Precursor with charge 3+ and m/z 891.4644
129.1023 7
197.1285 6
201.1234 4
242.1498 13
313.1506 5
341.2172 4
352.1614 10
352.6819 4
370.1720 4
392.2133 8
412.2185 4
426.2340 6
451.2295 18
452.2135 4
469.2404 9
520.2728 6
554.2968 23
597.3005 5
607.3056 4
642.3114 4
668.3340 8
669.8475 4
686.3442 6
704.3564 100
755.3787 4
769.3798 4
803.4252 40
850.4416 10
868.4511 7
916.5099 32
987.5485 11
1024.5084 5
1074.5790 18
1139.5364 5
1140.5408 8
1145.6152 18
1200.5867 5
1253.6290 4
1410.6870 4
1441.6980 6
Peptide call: GNPTVQATVSLSDGTVASAIVPSGASTGK
Est. probability: 99%
Other possibilities: none
PTMs: none | Formula: C112H190N32O43 | Precursor error: +1.8 ppm | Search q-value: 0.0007 | Measured neutral mass: 2671.371 Da | Residues the ladder does not order: G1-T4, S10-V16, G24-A25, S26-K29
Peak identities: y8 at 704.3564, y9 at 803.4252, y10 at 916.5099, y12 at 1074.5790, y13 at 1145.6152, b5-H2O at 451.2295, y11 at 987.5485, b4-H2O at 352.1614, b9-H2O at 850.4416, b5 at 469.2404, b7 at 668.3340, y4 at 392.2133, b9 at 868.4511, y1-H2O at 129.1023, internal PTVQ at 426.2340, y8-H2O at 686.3442, y6 at 520.2728, internal VP at 197.1285, b6 at 597.3005, internal NPT at 313.1506, y7 at 607.3056, y8++ at 352.6819, b8 at 769.3798, internal TV at 201.1234, b15-H2O at 1410.6870, internal NPTV at 412.2185, b4 at 370.1720, b5-NH3 at 452.2135

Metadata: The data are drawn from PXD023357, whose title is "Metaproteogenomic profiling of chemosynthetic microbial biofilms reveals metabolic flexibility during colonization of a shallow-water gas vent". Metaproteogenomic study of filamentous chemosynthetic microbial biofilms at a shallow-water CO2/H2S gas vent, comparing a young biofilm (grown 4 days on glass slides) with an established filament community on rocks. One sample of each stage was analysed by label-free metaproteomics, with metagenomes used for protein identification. Sample details: organism: microbial mat metagenome (Epsilon- and Gammaproteobacteria); material: filamentous microbial biofilm; setting: shallow-water marine gas vent, about 3 m depth; extract: total protein, Laemmli buffer and urea, in-gel trypsin digest; method: label-free nanoLC-MS/MS, C18, Q Exactive HF, data-dependent acquisition. Digestion enzyme: trypsin.